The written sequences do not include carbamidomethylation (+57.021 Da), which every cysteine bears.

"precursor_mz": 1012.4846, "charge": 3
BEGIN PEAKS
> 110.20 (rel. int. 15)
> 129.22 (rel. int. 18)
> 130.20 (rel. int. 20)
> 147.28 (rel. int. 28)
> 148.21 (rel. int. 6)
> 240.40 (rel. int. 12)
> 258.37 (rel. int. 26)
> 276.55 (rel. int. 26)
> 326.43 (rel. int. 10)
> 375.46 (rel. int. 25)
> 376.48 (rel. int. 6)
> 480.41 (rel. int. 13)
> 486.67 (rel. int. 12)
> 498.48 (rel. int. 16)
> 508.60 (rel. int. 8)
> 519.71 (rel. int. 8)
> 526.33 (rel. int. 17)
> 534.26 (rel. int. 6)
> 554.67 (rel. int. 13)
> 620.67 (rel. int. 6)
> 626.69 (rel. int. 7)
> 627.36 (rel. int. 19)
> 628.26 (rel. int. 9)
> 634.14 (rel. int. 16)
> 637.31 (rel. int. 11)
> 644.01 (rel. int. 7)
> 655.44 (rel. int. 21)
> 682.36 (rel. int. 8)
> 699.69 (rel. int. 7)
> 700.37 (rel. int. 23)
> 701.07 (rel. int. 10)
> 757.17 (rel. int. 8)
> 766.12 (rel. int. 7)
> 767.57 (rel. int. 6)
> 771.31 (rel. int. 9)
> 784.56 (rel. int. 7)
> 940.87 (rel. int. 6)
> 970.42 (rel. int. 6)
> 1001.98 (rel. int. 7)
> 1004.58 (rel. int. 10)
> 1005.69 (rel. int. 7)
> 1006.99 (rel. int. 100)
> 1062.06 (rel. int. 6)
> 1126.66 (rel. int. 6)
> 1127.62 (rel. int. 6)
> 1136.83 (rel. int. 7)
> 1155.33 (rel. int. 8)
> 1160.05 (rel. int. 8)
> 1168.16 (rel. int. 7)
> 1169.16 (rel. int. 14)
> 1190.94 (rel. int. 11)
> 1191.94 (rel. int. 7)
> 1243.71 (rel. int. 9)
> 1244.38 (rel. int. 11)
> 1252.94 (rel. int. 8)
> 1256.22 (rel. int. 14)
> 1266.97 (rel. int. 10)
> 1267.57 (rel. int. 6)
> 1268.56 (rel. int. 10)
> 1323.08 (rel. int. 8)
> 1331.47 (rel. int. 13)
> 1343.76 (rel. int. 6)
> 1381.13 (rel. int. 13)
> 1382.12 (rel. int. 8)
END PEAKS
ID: no reliable match

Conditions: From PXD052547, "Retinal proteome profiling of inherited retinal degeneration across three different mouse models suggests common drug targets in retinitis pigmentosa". Sample source (organism): Mus musculus. Sample conditions: material: retina; genotype: RhoP23H/WT heterozygous; health: retinitis pigmentosa model (autosomal dominant). The proteins had been digested by trypsin. Spectra were recorded on Orbitrap Fusion Lumos using HCD fragmentation. Fragment tolerance: 0.5 m/z.